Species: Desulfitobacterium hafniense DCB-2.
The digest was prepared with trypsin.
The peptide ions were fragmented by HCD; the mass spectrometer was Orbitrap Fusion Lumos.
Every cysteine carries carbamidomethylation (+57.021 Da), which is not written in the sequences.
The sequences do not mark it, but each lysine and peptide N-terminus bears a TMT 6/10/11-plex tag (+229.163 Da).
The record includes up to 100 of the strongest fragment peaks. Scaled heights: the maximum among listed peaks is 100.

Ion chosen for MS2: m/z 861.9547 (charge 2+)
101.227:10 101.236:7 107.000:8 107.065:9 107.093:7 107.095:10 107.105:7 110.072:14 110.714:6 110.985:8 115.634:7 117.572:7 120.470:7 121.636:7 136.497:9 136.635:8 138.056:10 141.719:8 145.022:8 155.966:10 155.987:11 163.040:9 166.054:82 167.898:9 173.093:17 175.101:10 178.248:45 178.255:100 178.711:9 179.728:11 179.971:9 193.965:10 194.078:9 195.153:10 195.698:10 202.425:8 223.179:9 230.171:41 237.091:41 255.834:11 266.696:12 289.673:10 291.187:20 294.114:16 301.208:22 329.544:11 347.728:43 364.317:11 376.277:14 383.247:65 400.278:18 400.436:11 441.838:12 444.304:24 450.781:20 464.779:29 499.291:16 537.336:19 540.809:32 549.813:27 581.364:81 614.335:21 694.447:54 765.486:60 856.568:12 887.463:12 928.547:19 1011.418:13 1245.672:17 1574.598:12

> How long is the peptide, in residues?
Residues: 14.

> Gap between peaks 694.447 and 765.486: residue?
Delta = 71.039; match: alanine (A) (residue mass 71.037).

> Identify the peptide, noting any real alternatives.
1) LTHLAYSTEIAGAM[Oxidation]: 99%

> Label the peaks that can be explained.
imm H 110.072; y1+ 166.054; y2-CH4SO+ 173.093; whole tag 230.171; y2+ 237.091; y3+ 294.114; b2+ 444.304; b7-H2O++ 499.291; b8-H2O++ 549.813; b3+ 581.364; b9-H2O++ 614.335; b4+ 694.447; b5+ 765.486; b6+ 928.547; b9+ 1245.672

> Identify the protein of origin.
Band 7 protein (Dhaf_0786, B8FWW4), residues 196 to 209.